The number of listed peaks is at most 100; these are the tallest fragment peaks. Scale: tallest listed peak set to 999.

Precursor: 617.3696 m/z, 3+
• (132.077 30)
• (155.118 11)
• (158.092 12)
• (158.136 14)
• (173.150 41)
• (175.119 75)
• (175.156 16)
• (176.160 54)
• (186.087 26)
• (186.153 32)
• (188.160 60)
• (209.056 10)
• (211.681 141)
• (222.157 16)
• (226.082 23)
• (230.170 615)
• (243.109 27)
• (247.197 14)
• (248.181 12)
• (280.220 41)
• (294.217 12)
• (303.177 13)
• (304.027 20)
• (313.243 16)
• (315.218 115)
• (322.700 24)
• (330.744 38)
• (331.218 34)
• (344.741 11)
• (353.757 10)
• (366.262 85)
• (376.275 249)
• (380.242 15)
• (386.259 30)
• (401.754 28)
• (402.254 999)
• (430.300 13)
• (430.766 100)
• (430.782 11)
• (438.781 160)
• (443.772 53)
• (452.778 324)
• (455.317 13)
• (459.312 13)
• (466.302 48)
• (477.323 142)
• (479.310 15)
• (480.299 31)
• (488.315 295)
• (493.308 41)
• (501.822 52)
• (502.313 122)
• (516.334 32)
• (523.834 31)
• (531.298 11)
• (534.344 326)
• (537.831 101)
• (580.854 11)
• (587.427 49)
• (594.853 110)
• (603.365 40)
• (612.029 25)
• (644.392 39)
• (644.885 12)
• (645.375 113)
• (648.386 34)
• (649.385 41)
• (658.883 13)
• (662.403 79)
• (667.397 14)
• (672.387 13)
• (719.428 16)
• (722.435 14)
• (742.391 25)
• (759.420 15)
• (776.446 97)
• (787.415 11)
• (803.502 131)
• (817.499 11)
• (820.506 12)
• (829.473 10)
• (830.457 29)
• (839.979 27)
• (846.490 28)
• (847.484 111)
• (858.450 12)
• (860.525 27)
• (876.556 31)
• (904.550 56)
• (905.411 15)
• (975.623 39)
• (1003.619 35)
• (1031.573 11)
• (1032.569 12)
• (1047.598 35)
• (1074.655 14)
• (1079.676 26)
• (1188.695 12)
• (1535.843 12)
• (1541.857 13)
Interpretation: [TMT6plex]-K[TMT6plex]TDTVANQGTK[TMT6plex]
Match probability: 99%
Molecular formula: C71[13C]12H143N18[15N]3O25
Mass error: -0.4 ppm
Intensity explained: 65%
Bonds covered: 10 of 10
From protein: Ribosome-binding protein 1 (Rrbp1, Q99PL5)
Peak assignments: int AN-CO at 158.092 | int AN at 186.087 | cleaved tag at 230.170 | int NQ at 243.109 | b1^2 at 294.217 | y4-H2O^2 at 322.700 | b2^2 at 344.741 | y1 at 376.275 | b3^2 at 402.254 | b4-H2O^2 at 443.772 | b4^2 at 452.778 | y2-H2O at 459.312 | y2 at 477.323 | b5-H2O^2 at 493.308 | b5^2 at 502.313 | y3-H2O at 516.334 | y3 at 534.344 | b6^2 at 537.831 | b1 at 587.427 | b7^2 at 594.853 | y4-H2O at 644.392 | y4-NH3 at 645.375 | b8^2 at 658.883 | y4 at 662.403 | y5-NH3 at 759.420 | y5 at 776.446 | b3 at 803.502 | y6-H2O at 829.473 | y6-NH3 at 830.457 | y6 at 847.484 | a4 at 876.556 | b4 at 904.550 | a5 at 975.623 | b5 at 1003.619 | y8 at 1047.598 | b6 at 1074.655 | b7 at 1188.695

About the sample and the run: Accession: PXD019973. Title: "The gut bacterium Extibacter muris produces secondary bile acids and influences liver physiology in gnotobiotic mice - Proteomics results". The sample was prepared from Mus musculus. Recorded for this sample: material: liver. For digestion, trypsin was used. Mass spectrometer: Q Exactive HF.